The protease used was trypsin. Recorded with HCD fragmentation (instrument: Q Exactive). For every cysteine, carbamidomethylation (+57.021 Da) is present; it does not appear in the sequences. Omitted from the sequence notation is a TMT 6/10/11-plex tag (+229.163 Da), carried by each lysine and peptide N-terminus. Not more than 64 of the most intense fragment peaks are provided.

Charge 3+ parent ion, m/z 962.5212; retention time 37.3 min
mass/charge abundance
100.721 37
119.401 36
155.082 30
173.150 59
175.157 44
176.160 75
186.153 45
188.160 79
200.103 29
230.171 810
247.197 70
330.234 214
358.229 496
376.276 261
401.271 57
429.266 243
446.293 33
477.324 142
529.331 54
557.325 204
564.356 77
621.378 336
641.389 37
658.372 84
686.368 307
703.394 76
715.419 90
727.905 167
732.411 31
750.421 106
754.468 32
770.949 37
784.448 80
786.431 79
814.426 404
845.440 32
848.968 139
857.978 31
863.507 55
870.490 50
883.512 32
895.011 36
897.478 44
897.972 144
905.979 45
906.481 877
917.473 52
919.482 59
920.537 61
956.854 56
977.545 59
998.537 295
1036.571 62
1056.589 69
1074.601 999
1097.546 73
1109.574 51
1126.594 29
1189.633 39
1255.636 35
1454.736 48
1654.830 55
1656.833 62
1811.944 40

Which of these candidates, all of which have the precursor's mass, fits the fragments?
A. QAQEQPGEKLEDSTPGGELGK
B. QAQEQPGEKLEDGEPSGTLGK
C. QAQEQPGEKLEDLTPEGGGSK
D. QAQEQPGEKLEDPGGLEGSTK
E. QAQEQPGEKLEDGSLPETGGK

D = QAQEQPGEKLEDPGGLEGSTK. For the b and y ions, the match counts are 17 for A, 17 for B, 18 for C, 23 for D and 17 for E.

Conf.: confident, 99%
Fragment assignments:
ion	m/z
int PG	155.082
int AQ	200.103
intact tag	230.171
a_1	330.234
b_1	358.229
y_1	376.276
a_2	401.271
b_2	429.266
y_2	477.324
a_3	529.331
b_3	557.325
y_3	564.356
y_4	621.378
a_4	658.372
b_4	686.368
int KLED	715.419
b_9^2+	727.905
y_5-H2O	732.411
y_5	750.421
int PGEKL	754.468
b_10^2+	784.448
a_5	786.431
b_5	814.426
b_11^2+	848.968
y_6	863.507
int PGEKLE	883.512
y_13^2+	895.011
b_12-H2O^2+	897.478
b_12-NH3^2+	897.972
b_12^2+	906.481
p-NH3^3+	956.854
y_8	977.545
y_16^2+	1036.571
y_9-H2O	1056.589
y_9	1074.601
b_8	1097.546
y_10	1189.633
b_20^2+	1255.636
b_12	1811.944